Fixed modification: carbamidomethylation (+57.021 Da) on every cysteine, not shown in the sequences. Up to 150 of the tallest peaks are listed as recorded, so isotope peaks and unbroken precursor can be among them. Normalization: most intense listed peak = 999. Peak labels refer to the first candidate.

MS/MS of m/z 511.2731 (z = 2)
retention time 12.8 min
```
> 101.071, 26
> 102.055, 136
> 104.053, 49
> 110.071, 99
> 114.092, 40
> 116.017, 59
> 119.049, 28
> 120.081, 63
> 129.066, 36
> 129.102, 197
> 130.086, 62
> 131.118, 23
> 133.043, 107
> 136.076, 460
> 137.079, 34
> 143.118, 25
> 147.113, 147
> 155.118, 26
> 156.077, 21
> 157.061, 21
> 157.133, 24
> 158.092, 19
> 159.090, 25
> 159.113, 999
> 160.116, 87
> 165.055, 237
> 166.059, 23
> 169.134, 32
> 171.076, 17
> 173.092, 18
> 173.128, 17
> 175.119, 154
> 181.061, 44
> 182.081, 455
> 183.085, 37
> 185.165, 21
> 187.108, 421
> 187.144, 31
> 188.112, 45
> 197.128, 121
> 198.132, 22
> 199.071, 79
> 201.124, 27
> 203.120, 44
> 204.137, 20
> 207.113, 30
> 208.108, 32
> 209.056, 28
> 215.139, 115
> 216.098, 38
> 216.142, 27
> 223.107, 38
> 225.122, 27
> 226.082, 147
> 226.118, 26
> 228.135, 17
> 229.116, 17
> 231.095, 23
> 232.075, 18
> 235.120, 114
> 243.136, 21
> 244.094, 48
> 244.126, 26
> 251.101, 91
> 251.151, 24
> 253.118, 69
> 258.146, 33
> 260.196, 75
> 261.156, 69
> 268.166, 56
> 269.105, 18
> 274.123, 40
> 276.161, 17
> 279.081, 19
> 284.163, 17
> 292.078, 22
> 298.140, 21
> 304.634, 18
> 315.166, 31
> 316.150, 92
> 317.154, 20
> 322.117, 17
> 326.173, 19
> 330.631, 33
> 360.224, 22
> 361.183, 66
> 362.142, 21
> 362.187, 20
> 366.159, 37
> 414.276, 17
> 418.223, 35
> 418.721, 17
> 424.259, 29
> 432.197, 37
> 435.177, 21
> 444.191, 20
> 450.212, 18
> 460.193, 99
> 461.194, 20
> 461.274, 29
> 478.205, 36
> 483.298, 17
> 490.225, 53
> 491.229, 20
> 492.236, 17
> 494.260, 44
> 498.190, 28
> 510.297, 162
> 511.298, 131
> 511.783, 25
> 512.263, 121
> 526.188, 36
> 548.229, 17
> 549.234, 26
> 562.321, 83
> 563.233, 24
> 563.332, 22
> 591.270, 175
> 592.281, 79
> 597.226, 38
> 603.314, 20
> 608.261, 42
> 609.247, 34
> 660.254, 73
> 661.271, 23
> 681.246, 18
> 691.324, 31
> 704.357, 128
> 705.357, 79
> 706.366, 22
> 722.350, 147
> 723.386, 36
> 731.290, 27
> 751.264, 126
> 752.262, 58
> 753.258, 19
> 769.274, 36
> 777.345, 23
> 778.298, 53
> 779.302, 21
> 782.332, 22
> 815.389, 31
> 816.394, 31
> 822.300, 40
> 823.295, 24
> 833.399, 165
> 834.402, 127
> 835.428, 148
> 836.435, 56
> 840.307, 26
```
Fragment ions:
147.113: y1
261.156: y2
360.224: y3
461.274: y4
562.321: y5
722.350: y6
835.428: y7
418.223: y7(2+)
187.108: b2
129.102: y1-18
130.086: y1-17
244.126: y2-17
159.113: a2
315.166: TVN internal
133.043: immonium C(cam)
160.116: a2 13C
188.112: b2 13C
418.721: y7(2+) 13C
836.435: y7 13C
Candidate sequences:
#1 SVICTTVNK: high, 99%
Chemical formula: C42H76N12O15S
Error: +4.2 ppm
Explained intensity: 28%
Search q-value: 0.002
Peptide ends: one end was not made by the enzyme
Stretches of unproven order: S1-V2

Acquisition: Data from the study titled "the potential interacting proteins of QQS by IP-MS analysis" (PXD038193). Source organism: Arabidopsis thaliana. Enzyme: trypsin. How were the spectra acquired? On LTQ, using HCD.